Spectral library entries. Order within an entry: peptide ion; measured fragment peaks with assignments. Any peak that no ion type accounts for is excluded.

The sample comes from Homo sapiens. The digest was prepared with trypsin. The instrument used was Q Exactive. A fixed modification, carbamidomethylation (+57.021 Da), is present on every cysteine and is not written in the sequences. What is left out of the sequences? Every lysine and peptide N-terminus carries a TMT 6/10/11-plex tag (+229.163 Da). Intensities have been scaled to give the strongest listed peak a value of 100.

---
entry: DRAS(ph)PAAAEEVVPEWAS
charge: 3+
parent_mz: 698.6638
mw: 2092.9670
mass: [1308.668, 1209.602, 703.827, 654.291, 641.354, 605.303, 589.773, 569.256, 540.784, 525.254, 501.298, 489.734, 484.217, 476.263, 454.215, 440.743, 440.216, 413.181, 321.181, 259.090, 258.122, 241.081, 230.169, 230.128, 227.102, 201.086, 199.107, 177.086, 159.091]
int: [11, 15, 11, 32, 51, 49, 21, 8, 26, 10, 7, 18, 8, 7, 17, 11, 12, 16, 15, 6, 14, 9, 28, 12, 61, 9, 30, 7, 100]
annotation: ["b(11)-H3PO4", "b(10)-H3PO4", "b(11)^2", "b(10)^2", "b(4)-H3PO4", "b(10)-H3PO4^2", "b(9)^2", "int(PAAAEE)", "b(9)-H3PO4^2", "b(8)^2", "b(2)", "b(7)^2", "int(PEWA)", "b(8)-H3PO4^2", "b(6)^2", "b(7)-H3PO4^2", "int(PAAAE)", "int(PEW)", "b(4)-H3PO4^2", "int(EE)", "int(WA)", "int(EE-H2O)", "cleaved tag", "int(WA-CO)", "int(PE)", "int(AE)", "int(PE-CO)", "y(2)", "immonium W"]
Conf.: high, 99%

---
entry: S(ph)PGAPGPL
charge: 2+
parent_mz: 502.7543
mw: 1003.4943
mass: [776.354, 678.377, 622.277, 594.282, 551.240, 524.302, 523.245, 453.265, 397.167, 383.227, 369.173, 286.174, 252.133, 230.169, 229.154, 155.081]
int: [6, 11, 27, 23, 32, 13, 6, 11, 47, 13, 5, 25, 4, 31, 100, 31]
annotation: ["b(6)", "b(6)-H3PO4", "b(4)", "a(4)", "b(3)", "b(4)-H3PO4", "a(3)", "b(3)-H3PO4", "b(1)", "y(4)", "a(1)", "y(3)", "int(PGP)", "cleaved tag", "y(2)", "int(PG)"]
Conf.: high, 99%